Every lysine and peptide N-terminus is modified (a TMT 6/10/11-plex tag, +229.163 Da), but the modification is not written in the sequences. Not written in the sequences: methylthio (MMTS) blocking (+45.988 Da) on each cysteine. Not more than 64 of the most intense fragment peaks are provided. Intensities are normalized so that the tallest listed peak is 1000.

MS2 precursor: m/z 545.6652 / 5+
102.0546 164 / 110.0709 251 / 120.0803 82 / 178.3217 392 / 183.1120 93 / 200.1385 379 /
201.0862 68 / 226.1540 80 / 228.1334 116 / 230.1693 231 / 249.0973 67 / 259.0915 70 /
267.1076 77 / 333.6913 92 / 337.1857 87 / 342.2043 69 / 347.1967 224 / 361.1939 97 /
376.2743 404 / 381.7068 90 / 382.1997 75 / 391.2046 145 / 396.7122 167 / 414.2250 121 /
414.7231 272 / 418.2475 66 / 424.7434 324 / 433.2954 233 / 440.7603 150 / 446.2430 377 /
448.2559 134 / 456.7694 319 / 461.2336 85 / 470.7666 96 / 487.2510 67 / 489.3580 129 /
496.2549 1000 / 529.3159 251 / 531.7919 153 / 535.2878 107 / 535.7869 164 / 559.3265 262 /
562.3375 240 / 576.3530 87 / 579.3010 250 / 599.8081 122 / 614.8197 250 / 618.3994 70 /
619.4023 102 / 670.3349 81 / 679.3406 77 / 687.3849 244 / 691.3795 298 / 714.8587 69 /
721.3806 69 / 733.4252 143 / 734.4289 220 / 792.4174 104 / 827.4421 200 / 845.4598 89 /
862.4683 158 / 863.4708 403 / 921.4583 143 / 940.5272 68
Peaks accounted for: y1 +K = 376.2743, y2 +G = 433.2954, y3 +E = 562.3375, y4 +E = 691.3795, y5++ +H = 414.7231, y7++ +LE = 535.7869, y8++ +S = 579.3010, y9++ +A = 614.8197, y10++ +E = 679.3406, y11++ +A = 714.8587, b2 +SE = 446.2430, b3 +L = 559.3265, b4 +Q = 687.3849, y4-H2O++ = 337.1857, y10-H2O++ = 670.3349, b6-H3PO4 = 827.4421, b7-H3PO4 = 940.5272, a2 = 418.2475, immonium E = 102.0546, immonium H = 110.0709, cleaved tag = 230.1693
Assignment: SELQAS[Phospho]LEEAEASLEHEEGK
Estimated confidence: 0.99
PTMs: phosphorylation on S6; Theoretical neutral mass: 2723.2944 Da; Taxon: Mus musculus; Order taken from the database: S1-E2, A5-E9, L14-E15

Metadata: The sample was prepared from Mus musculus. Experimental condition: strain: C57BL/6J; material: quadriceps muscle; extract: TiO2 phosphopeptide enrichment (acetyl-lysine flow-through); sex: female; mixed groups: young, aged, aged + Corylin, pooled reference. Digestion was done with trypsin. Instrument = Orbitrap Fusion Lumos.